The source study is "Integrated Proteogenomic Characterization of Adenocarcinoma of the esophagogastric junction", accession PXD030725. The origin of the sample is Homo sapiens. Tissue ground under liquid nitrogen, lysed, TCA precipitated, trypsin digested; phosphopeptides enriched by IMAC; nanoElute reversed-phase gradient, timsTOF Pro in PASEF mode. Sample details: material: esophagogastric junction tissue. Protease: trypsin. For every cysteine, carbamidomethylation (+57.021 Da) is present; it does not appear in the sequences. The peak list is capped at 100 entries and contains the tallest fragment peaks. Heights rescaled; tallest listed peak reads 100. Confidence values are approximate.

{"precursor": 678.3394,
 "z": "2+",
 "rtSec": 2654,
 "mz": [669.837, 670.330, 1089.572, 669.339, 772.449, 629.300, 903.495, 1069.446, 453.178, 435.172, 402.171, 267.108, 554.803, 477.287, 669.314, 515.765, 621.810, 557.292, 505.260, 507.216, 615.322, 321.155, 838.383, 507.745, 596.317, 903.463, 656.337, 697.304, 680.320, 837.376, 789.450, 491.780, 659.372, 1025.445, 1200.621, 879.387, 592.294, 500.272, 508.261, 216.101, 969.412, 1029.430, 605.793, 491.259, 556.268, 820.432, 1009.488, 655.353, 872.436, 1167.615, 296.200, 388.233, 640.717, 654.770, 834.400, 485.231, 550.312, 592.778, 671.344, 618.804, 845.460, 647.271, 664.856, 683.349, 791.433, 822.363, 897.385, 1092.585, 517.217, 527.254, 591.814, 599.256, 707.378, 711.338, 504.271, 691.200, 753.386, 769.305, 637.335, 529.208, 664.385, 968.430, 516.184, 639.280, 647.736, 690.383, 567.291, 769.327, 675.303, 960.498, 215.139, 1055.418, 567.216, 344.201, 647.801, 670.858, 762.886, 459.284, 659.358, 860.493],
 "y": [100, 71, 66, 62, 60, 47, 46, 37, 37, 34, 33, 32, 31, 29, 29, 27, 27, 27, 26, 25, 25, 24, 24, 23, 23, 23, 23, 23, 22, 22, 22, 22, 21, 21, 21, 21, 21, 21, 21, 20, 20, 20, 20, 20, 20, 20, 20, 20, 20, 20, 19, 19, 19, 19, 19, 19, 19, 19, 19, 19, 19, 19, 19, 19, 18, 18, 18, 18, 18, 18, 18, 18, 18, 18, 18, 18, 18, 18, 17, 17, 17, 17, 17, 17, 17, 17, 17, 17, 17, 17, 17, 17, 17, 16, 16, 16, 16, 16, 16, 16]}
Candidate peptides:
1. EHWMLEAQLAK (0.99)
Modifications: none
Formula: C61H94N16O17S
Precursor mass error: -4.5 ppm
Explained intensity: 25%
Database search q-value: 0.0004
Source protein: Protein phosphatase 1 regulatory subunit 21 (PPP1R21, Q6ZMI0)
Protein positions: 580-590
Taxon: Homo sapiens
Identified fragments: 459.284 -> y_4, 659.372 -> y_6, 772.449 -> y_7, 903.495 -> y_8, 1089.572 -> y_9, 267.108 -> b_2, 453.178 -> b_3, 697.304 -> b_5, 897.385 -> b_7, 1025.445 -> b_8, 435.172 -> b_3-H2O, 879.387 -> b_7-H2O, 669.314 -> a_5, 669.339 -> precursor-H2O++, 669.837 -> precursor-NH3++